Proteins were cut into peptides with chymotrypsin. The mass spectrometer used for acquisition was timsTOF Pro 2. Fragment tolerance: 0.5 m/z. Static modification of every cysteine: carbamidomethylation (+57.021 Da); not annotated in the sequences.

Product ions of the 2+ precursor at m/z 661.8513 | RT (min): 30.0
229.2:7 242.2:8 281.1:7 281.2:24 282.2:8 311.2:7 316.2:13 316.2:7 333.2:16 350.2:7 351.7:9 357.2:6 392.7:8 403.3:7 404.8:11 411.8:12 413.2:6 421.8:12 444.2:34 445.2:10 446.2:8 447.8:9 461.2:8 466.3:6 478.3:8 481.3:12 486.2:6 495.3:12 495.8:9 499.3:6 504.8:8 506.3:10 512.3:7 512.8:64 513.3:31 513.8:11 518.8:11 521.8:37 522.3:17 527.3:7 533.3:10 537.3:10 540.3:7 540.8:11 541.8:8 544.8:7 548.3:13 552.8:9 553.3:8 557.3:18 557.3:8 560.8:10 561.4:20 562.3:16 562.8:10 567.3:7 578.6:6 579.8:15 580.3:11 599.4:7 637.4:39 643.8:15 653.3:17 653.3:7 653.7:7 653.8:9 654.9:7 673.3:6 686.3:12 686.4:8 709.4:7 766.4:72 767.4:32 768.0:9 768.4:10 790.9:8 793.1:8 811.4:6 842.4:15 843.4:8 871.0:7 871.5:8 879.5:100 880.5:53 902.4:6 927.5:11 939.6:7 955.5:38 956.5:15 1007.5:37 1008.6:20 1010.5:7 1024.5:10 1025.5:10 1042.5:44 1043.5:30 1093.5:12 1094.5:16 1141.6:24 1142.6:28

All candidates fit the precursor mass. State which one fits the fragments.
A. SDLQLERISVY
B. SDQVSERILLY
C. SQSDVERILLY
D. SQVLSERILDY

Final answer: A, SDLQLERISVY. The counts of b and y ions that match are 18 for A, 5 for B, 3 for C and 6 for D.

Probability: 0.99
What each peak is: 281.2 is y2, 316.2 is b3, 350.2 is y3-18, 444.2 is b4, 445.2 is b4 M+1, 481.3 is y4, 521.8 is b9^2, 540.3 is b5-17, 557.3 is b5, 560.8 is y9^2, 637.4 is y5, 686.3 is b6, 766.4 is y6, 767.4 is y6 M+1, 842.4 is b7, 843.4 is b7 M+1, 879.5 is y7, 880.5 is y7 M+1, 955.5 is b8, 956.5 is b8 M+1, 1007.5 is y8, 1008.6 is y8 M+1, 1024.5 is b9-18, 1042.5 is b9, 1043.5 is b9 M+1, 1141.6 is b10